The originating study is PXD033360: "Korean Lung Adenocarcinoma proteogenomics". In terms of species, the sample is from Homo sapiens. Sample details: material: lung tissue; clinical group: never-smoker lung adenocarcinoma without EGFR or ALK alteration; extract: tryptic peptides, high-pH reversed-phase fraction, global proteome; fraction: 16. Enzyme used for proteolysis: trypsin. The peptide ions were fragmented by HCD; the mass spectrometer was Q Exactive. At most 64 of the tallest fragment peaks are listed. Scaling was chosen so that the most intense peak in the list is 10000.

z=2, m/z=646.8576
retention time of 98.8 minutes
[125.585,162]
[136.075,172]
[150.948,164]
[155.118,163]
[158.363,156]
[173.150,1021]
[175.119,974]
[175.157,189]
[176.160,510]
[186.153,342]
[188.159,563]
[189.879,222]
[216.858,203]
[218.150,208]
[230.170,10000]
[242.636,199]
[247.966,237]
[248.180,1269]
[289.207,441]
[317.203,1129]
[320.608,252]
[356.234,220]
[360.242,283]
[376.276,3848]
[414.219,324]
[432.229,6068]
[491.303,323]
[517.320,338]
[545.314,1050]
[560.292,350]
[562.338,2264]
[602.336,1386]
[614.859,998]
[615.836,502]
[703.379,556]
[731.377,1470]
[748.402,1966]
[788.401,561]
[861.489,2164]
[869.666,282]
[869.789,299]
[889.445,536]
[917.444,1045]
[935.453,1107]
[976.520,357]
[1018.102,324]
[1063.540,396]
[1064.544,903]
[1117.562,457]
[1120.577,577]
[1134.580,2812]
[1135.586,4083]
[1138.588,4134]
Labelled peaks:
376.28  y(1)
562.34  y(3)
748.40  y(5)
861.49  y(6)
976.52  y(7)
317.20  b(1)
432.23  b(2)
545.31  b(3)
602.34  b(4)
731.38  b(5)
788.40  b(6)
917.44  b(7)
414.22  b(2)-H2O
289.21  a(1)
517.32  a(3)
703.38  a(5)
889.45  a(7)
230.17  whole tag
Shortlist:
#1 (tmt)-SDLGEGEK(tmt) - 99%
PTMs: a TMT 6/10/11-plex tag on the N-terminus and a TMT 6/10/11-plex tag on K8 | Elemental formula: C49[13C]8H95N11[15N]2O20 | Theoretical neutral mass: 1291.7025 Da | Precursor error: -1.5 ppm | Share of listed intensity explained: 59% | Cleavages seen: 7 of 7 | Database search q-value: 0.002 | Source protein: Plastin-1 (PLS1, Q14651) | Location: 509-516 | Neutral mass: 1291.701 Da | Stretches of unproven order: none